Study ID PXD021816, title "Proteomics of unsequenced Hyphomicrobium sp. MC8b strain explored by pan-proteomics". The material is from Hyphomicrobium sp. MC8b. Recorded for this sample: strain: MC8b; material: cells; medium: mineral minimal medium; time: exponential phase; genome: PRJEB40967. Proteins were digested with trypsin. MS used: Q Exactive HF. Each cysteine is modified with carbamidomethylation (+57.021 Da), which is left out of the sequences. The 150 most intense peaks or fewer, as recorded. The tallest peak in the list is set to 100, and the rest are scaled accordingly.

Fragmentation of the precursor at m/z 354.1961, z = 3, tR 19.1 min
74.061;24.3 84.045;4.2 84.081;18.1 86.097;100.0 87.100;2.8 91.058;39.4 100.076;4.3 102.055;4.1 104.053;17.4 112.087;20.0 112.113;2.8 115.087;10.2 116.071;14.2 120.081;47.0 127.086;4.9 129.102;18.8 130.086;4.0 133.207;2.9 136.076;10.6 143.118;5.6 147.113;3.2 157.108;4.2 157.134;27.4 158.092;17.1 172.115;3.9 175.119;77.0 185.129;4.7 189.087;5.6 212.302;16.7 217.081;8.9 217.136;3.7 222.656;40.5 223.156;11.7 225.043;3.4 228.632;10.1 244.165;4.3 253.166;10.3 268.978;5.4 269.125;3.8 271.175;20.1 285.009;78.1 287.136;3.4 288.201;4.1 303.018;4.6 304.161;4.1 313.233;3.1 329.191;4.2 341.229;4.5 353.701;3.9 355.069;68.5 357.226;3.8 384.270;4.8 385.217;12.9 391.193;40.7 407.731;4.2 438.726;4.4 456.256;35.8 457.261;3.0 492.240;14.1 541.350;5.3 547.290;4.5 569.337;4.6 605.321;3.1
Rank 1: AIRDLTSER, 99%
Molecular formula: C43H77N15O16; Calculated monoisotopic mass: 1059.5673 Da; Error: -0.8 ppm; Explained intensity: 46%; Bond coverage: 7 of 8; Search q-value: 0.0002; Order not shown by the fragments: A1-I2
Assigned peaks:
mz,ion
74.06,imm(T)
84.05,imm(E-H2O)
86.10,imm(L/I)
87.10,imm(L/I) 13C
102.06,imm(E)
112.09,imm(R-NH3)
157.11,y1-H2O
157.13,a2
158.09,y1-NH3
175.12,y1
185.13,b2
189.09,TS internal
217.08,SE internal
228.63,b4^2
287.14,y2-NH3
304.16,y2
313.23,a3
341.23,b3
385.22,IRD internal
391.19,y3
438.73,y7^2
456.26,b4
457.26,b4 13C
492.24,y4
569.34,b5
605.32,y5